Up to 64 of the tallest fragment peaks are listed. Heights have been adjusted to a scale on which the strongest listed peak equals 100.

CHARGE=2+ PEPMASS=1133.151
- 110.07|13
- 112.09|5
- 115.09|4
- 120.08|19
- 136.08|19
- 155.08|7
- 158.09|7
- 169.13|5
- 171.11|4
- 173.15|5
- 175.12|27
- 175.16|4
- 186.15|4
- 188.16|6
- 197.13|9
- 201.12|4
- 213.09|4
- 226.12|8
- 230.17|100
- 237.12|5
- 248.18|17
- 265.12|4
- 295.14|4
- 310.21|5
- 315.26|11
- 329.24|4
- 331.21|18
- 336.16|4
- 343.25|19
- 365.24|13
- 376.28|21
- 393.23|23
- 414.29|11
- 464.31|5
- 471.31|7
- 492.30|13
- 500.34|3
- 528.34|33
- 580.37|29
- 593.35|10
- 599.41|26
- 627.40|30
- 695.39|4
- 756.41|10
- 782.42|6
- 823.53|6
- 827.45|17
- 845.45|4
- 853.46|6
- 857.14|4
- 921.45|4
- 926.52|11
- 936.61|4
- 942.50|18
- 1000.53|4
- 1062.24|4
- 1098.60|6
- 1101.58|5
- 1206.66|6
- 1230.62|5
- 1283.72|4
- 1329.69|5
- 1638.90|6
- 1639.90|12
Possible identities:
1. (tmt)-LAGGVPVIVETFASDGFK(tmt) | 99%
Formula: C100[13C]8H171N21[15N]2O29 | Monoisotopic mass: 2264.2822 Da | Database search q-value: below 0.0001 | Source protein: Aminotransferase (Synpcc7942_2545, Q31K44) | Location: 133-150 | Species: Synechococcus elongatus | Neutral mass: 2264.287 Da | Residues the ladder does not order: P6-V7, G16-F17
Interpreted peaks: y1 +K(tmt) (376.28), y3 +GF (580.37), y4 +D (695.39), y5 +S (782.42), y6 +A (853.46), y7 +F (1000.53), y8 +T (1101.58), y9 +E (1230.62), y10 +V (1329.69), y13 +PVI (1638.90), b1 +(tmt)-L (343.25), b2 +A (414.29), b3 +G (471.31), b4 +G (528.34), b5 +V (627.40), b7 +PV (823.53), b8 +I (936.61), a1 (315.26), a4 (500.34), a5 (599.41), internal-PVI (310.21), immonium F (120.08), whole tag (230.17), y13 iso1 (1639.90)

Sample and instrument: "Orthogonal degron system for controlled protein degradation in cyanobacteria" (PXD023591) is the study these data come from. The specimen is from Synechococcus elongatus PCC 7942 = FACHB-805. Sample details: strain: PCC 7942; method: TMT labelling, nanoLC-MS/MS Q Exactive HF-X, HCD DDA; mixed conditions: uninduced, 2 h induced, 4 h induced degron system (3 replicates each). Protease used: trypsin.